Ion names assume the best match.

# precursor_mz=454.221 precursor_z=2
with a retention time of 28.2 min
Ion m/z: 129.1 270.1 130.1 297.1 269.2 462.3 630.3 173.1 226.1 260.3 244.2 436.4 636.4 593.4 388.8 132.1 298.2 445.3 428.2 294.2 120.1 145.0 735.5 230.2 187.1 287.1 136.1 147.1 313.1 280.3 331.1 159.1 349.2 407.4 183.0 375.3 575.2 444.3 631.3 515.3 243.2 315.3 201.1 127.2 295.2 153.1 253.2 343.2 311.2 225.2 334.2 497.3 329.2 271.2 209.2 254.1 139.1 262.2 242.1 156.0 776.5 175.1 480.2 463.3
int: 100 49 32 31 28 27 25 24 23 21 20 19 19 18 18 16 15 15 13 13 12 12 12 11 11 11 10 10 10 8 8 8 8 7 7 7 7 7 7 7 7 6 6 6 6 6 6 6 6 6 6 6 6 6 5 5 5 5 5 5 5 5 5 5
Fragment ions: {"y1 +I": 132.1, "y2 +K": 260.3, "y3 +D": 375.3, "y4 +S": 462.3, "y5 +M": 593.4, "b2 +QW": 315.3, "b6": 776.5, "y2-NH3": 243.2, "y4-H2O": 444.3, "b3-H2O": 428.2, "b4-H2O": 515.3, "b5-H2O": 630.3, "a2": 287.1, "b2-H2O or y5++": 297.1, "imm W": 159.1, "y4 iso1": 463.3}
Interpretation: QWMSDKI
Conf.: 98%
Mods: none | Bonds covered: 5 of 6 | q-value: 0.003 | Precursor neutral mass: 906.427 Da

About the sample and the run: Sample species: Buchnera aphidicola str. APS (Acyrthosiphon pisum). Recorded for this sample: strain: APS (symbiont of Acyrthosiphon pisum); material: Buchnera cells isolated from pea aphids; host: Acyrthosiphon pisum line LSR1, 4th instar. Digestion protease: trypsin. Measurements were performed with Orbitrap Fusion as the instrument. Low-resolution MS/MS; allow 0.5 m/z on fragment masses.